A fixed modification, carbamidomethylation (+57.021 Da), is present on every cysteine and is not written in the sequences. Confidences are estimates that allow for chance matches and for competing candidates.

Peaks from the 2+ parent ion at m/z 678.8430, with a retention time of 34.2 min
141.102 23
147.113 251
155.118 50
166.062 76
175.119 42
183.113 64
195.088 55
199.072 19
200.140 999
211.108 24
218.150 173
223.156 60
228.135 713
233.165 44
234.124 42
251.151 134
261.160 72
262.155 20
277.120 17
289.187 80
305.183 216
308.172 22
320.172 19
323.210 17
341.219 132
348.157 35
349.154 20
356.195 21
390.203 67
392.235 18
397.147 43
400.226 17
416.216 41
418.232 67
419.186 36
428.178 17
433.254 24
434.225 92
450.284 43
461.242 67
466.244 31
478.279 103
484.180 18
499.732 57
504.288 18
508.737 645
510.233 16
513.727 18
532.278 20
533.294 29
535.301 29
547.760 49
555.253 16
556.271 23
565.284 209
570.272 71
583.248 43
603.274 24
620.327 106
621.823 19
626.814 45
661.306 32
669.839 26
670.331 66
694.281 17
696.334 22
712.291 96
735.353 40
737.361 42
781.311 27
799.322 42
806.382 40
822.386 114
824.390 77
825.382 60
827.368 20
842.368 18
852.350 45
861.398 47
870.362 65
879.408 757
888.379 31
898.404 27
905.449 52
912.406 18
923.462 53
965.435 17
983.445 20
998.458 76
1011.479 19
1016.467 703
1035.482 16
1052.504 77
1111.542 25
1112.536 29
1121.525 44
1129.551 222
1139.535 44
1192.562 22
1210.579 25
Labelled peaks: 147.113 [y1 +K], 218.150 [y2 +A], 305.183 [y3 +S], 434.225 [y4 +E], 533.294 [y5 +V], 620.327 [y6 +S], 735.353 [y7 +D], 822.386 [y8 +S], 879.408 [y9 +G], 1016.467 [y10 +H], 508.737 [y10^2+], 1129.551 [y11 +I], 565.284 [y11^2+], 621.823 [y12^2+ +I], 228.135 [b2 +NI], 341.219 [b3 +I], 478.279 [b4 +H], 535.301 [b5 +G], 737.361 [b7 +SD], 824.390 [b8 +S], 923.462 [b9 +V], 1052.504 [b10 +E], 1139.535 [b11 +S], 570.272 [b11^2+], 1210.579 [b12 +A], 416.216 [y4-18], 861.398 [y9-18], 998.458 [y10-18], 499.732 [y10-18^2+], 1111.542 [y11-18], 556.271 [y11-18^2+], 211.108 [b2-17], 323.210 [b3-18], 806.382 [b8-18], 905.449 [b9-18], 1035.482 [b10-17], 1121.525 [b11-18], 1192.562 [b12-18], 200.140 [a2], 450.284 [a4], 669.839 [prec-18^2+], 670.331 [prec-17^2+], 195.088 [int HG], 223.156 [int IH-28], 251.151 [int IH], 308.172 [int IHG], 397.147 [int HGSD], 1112.536 [y11-18 isotope]
Best candidate: NIIHGSDSVESAK [secure, 99%]
Modifications: none
Calculated monoisotopic mass: 1355.6681 Da
Explained intensity: 79%
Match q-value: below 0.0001
Protein's organism: Bombyx mori
Precursor neutral mass: 1355.671 Da

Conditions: The biological source of the sample is Bombyx mori. Conditions of this sample: material: whole animal; time: pupa, day 3 post-pupation; stage: pupa. Cleavage enzyme: trypsin. The fragmentation method was HCD, and the measurements were made on Orbitrap Exploris 480.